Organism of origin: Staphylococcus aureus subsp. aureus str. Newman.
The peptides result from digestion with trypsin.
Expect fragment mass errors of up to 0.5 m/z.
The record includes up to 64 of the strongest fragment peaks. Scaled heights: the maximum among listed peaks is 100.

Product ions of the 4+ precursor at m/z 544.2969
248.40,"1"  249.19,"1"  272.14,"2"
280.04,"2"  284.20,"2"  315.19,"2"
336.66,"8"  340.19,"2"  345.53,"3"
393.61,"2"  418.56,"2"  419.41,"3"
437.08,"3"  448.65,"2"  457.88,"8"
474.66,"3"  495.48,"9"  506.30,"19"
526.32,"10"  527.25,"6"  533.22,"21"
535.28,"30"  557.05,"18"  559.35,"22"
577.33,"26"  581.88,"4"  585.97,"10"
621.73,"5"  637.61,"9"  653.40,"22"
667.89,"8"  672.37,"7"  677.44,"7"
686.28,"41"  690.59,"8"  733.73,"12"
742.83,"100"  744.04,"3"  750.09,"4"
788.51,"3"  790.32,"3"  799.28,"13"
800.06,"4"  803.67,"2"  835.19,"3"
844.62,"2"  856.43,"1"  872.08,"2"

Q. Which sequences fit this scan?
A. {"EK[Label:13C(6)15N(2)]ANELLK[Label:13C(6)15N(2)]DNAELIASFSR[Label:13C(6)15N(4)]": "secure"}

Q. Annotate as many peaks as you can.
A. y3 = 419.41, y4 = 506.30, b15^3+ = 557.05, y10^2+ or y5-H2O = 559.35, y5 = 577.33, y6-H2O = 672.37, b12^2+ = 686.28, y6 = 690.59, b13^2+ = 742.83, b7-H2O = 788.51, b14^2+ = 799.28, y7 = 803.67, b15^2+ = 835.19

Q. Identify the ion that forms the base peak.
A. Identity of m/z 742.83: b13^2+ - the first 13 residues (EKANELLKDNAEL), charge 2+.

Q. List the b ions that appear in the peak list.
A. b12, b13, b14 and b15.

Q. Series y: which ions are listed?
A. y3, y4, y5, y6 and y7.

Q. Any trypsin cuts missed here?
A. None were missed.